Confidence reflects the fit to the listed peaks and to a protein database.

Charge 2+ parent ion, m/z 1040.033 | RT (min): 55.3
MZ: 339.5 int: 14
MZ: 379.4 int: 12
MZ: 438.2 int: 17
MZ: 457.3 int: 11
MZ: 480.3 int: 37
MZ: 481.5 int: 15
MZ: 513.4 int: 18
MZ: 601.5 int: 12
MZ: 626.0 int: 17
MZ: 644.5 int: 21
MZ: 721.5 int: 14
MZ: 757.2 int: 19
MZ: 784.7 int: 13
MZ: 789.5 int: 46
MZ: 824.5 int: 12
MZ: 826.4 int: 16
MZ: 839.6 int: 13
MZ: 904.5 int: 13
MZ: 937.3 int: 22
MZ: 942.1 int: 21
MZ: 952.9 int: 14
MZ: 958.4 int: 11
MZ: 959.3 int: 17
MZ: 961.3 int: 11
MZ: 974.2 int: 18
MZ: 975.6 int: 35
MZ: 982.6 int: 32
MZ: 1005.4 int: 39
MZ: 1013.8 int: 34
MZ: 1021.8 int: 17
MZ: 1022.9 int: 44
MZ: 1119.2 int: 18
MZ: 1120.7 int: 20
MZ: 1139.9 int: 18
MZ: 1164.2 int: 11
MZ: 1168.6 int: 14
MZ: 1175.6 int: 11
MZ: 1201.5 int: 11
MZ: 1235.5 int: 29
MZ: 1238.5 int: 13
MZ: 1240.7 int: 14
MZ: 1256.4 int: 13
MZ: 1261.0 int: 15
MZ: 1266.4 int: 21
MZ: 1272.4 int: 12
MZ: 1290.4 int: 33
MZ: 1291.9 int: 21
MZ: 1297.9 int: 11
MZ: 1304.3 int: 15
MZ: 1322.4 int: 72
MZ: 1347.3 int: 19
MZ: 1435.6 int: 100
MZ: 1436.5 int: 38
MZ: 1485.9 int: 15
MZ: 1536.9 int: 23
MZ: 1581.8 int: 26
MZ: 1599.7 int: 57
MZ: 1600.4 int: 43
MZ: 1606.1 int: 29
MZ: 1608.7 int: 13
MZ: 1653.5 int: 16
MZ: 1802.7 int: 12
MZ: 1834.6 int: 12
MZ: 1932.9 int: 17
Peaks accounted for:
379.4: y3
480.3: y4
481.5: y4 isotope
644.5: b7
757.2: b8
789.5: y7
826.4: b9-H2O
904.5: y8
959.3: b10
1005.4: y9
1120.7: y10
1175.6: b12
1235.5: y11
1272.4: b13-H2O
1290.4: b13
1322.4: y12
1435.6: y13
1436.5: y13 isotope
1581.8: b16-H2O
1599.7: b16
1932.9: b19
ID: TSSVVGILSDDTDPLVTTMK (99%)
Modifications: none; Molecular formula: C88H151N21O34S; Calculated mass: 2078.0453 Da; Bonds covered: 10 of 19; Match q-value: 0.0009; Measured neutral mass: 2078.051 Da; Residues whose order the peaks leave open: T1-I7, P14-V16, T18-M19

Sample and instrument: Recorded for this sample: organism: Thraustochytrium sp; strain: ATCC 26185; material: cells; treatment: NaCl 0 g/L. Digestion of the proteins employed trypsin. The fragmentation method was CID. MS2 resolution: low (0.5 m/z tolerance).